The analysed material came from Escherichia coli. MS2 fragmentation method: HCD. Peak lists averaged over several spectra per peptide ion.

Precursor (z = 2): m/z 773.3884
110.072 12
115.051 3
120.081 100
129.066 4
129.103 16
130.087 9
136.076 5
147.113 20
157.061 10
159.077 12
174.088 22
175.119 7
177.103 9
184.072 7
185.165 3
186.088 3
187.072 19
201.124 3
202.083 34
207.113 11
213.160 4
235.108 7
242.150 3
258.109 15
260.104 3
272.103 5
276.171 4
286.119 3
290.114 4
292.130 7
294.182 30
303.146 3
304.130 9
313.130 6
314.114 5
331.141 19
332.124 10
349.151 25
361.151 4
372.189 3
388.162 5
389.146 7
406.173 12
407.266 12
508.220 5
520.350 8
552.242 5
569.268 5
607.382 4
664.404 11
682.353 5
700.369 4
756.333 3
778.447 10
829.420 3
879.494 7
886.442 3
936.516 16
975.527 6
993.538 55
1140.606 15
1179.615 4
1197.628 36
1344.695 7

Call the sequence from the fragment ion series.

For the precursor at m/z 773.3884 in charge state 2+, the neutral mass is 1544.762 Da.

y ions, from the C-terminus, starting at water plus a proton (19.018):
y1 147.113: +128.095 = K
y2 294.182: +147.069 = F
y3 407.266: +113.084 = L/I
y4 520.350: +113.084 = L/I
y5 607.382: +87.032 = S
y6 664.404: +57.022 = G
y7 778.447: +114.043 = N
y8 879.494: +101.047 = T
y9 936.516: +57.022 = G
y10 993.538: +57.022 = G
y11 1140.606: +147.068 = F
y12 1197.628: +57.022 = G
y13 1344.695: +147.067 = F
From the final y ion to the full peptide (MH+): 201.07 = a gap, perhaps N + S

With a proton (1.007) as the starting point, the b ladder from the N-terminus reads:
b2 202.083: +201.076 = a gap, perhaps N + S
b3 349.151: +147.068 = F
b4 406.173: +57.022 = G

Result: [gap 201.076]FGFGGTNGSLLFK, incomplete where a mass is shown. L stands for leucine or isoleucine, which have the same mass.

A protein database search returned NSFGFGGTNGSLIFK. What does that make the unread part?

- NS: calculated 201.075, observed 201.076
The peptide's calculated mass is 1544.762 Da.

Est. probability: 0.99
Peak annotations: 115.05: int GG; 120.08: imm. F; 129.10: y1-H2O; 130.09: y1-NH3; 147.11: y1; 159.08: int GT; 174.09: a2; 184.07: b2-H2O; 201.12: int SL; 202.08: b2; 207.11: int SF-CO; 235.11: int SF; 276.17: y2-H2O; 292.13: int SFG; 294.18: y2; 331.14: b3-H2O; 332.12: b3-NH3; 349.15: b3; 372.19: int NGSL; 388.16: b4-H2O; 389.15: b4-NH3; 406.17: b4; 407.27: y3; 520.35: y4; 607.38: y5; 664.40: y6; 778.45: y7; 879.49: y8; 936.52: y9; 975.53: y10-H2O; 993.54: y10; 1140.61: y11; 1179.62: y12-H2O; 1197.63: y12; 1344.70: y13